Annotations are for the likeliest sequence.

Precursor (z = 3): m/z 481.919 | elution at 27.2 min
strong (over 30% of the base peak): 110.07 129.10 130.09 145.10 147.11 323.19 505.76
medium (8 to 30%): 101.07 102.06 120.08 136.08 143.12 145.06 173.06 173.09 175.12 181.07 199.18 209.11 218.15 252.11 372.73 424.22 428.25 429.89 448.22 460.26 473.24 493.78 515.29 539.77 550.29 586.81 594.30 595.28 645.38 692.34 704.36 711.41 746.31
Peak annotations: none made
ID: no reliable match
Neutral mass: 1442.735 Da

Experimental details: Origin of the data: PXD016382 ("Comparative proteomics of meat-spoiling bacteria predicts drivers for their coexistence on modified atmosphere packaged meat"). Sample conditions: material: bacterial cells; medium: meat simulation medium; time: exponential growth phase. The sample was digested using trypsin. How were the spectra acquired? On Q Exactive HF-X, using HCD.